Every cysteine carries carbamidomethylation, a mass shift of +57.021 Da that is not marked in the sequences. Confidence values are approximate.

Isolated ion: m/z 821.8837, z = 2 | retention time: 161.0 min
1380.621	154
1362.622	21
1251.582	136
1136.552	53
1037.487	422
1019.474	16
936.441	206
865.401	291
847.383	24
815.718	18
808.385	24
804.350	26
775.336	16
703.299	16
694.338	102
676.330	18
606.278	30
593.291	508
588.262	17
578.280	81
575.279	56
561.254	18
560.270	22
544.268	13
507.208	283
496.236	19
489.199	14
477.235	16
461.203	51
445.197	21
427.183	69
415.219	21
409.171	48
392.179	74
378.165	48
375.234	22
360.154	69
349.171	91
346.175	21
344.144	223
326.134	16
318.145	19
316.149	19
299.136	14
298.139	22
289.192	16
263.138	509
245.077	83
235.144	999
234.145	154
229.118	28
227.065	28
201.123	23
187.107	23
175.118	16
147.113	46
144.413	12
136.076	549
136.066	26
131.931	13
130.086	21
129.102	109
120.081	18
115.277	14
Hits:
1) YVEDVTAGNTPFDSK - 0.99
Chemical formula: C72H107N17O27; Error: +0.4 ppm; Source protein: Eukaryotic translation initiation factor 3 subunit F (TRIADDRAFT_51319, B3RIH4); Position in protein: 212-226; Order not fixed by the main ion series: Y1-V2
Peak labels: imm. F at 120.081 | y1-H2O at 129.102 | y1-NH3 at 130.086 | imm. Y at 136.076 | y1 at 147.113 | VT internal at 201.123 | ED-H2O internal at 227.065 | VE internal at 229.118 | y2 at 234.145 | a2 at 235.144 | ED internal at 245.077 | b2 at 263.138 | DVT-H2O internal at 298.139 | DVT internal at 316.149 | VED-H2O internal at 326.134 | VED internal at 344.144 | TPF internal at 346.175 | y3 at 349.171 | PFD internal at 360.154 | b3 at 392.179 | TPFD internal at 461.203 | b4-H2O at 489.199 | y4 at 496.236 | b4 at 507.208 | y11-NH3++ at 560.270 | y5-H2O at 575.279 | a5 at 578.280 | b5-H2O at 588.262 | y5 at 593.291 | b5 at 606.278 | y6-H2O at 676.330 | y6 at 694.338 | y7 at 808.385 | y8-H2O at 847.383 | y8 at 865.401 | y9 at 936.441 | y10-H2O at 1019.474 | y10 at 1037.487 | y11 at 1136.552 | y12 at 1251.582 | y13-H2O at 1362.622 | y13 at 1380.621

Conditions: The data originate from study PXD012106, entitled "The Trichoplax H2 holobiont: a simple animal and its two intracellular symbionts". The sample analysed here came from Trichoplax sp. H2. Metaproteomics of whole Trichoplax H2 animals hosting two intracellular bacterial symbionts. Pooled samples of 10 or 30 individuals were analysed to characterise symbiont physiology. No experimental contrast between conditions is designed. Recorded for this sample: material: whole animals. Digestion was done with trypsin. Acquired on Q Exactive with HCD.